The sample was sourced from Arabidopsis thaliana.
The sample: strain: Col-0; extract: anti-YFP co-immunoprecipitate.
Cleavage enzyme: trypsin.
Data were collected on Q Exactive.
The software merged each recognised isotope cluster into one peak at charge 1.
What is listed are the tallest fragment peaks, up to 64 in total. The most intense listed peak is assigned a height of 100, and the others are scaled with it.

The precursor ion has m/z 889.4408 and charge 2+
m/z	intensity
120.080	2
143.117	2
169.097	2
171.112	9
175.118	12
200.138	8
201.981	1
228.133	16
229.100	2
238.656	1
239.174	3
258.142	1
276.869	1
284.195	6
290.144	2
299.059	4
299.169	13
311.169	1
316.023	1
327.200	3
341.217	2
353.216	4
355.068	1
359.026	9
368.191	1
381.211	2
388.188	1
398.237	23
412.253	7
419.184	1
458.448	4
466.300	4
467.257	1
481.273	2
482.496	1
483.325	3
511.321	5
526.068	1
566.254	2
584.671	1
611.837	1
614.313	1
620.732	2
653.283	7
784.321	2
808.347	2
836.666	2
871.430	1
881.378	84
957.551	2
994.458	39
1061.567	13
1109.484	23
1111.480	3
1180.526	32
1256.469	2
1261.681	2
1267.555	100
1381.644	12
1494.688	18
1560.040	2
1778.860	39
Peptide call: VAINLSADLPMSFEDR, 99%
Modifications: none; Calculated monoisotopic mass: 1776.8716 Da; Precursor mass error: -2.6 ppm; Intensity explained: 76%; Cleavages seen: 14 of 15; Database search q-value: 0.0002; Neutral mass: 1776.867 Da
Fragment assignments:
mz,ion
175.118,y1
290.144,y2
419.184,y3
566.254,y4
653.283,y5
784.321,y6
881.378,y7
994.458,y8
1109.484,y9
1180.526,y10
1267.555,y11
1494.688,y13
171.112,b2
284.195,b3
398.237,b4
511.321,b5
381.211,b4-NH3
143.117,a2
483.325,a5
200.138,int IN-CO
228.133,int IN
229.100,int PM
299.169,int AIN
341.217,int INL
412.253,int AINL
120.080,imm(F)